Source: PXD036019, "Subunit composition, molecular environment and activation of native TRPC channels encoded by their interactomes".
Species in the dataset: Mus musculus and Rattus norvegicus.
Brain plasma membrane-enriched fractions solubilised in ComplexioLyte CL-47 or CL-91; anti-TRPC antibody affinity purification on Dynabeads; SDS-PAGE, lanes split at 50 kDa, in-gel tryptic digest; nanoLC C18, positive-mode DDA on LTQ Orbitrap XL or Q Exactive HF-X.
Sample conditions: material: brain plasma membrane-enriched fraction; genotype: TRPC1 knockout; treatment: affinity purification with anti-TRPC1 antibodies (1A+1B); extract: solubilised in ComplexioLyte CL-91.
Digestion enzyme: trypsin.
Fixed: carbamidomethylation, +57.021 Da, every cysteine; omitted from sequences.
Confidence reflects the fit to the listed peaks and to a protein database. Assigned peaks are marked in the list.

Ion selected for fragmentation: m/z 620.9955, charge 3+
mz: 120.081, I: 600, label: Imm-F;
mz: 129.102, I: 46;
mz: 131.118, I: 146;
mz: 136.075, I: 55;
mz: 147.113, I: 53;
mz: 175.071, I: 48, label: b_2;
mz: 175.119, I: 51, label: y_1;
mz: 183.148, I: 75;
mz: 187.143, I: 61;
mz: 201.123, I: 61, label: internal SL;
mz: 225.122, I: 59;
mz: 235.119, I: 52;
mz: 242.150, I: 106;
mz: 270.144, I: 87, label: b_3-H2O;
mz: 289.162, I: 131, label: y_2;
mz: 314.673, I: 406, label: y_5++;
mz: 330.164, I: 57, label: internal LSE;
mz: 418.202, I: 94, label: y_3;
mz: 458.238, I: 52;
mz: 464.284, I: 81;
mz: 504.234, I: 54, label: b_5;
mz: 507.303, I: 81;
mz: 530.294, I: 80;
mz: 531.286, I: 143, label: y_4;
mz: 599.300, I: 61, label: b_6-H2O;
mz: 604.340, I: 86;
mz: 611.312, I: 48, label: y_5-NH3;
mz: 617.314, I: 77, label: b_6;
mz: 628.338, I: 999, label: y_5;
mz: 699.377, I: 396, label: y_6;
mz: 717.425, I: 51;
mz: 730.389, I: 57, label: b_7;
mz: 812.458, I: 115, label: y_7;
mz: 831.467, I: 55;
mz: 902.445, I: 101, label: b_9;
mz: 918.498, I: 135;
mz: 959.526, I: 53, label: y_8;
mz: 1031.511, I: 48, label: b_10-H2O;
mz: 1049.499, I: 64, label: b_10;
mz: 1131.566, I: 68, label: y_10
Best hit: SSLSELLGDFLAPLENR (high)
Calculated mass: 1859.9629 Da | Matched intensity: 75% | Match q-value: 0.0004 | Neutral mass: 1859.965 Da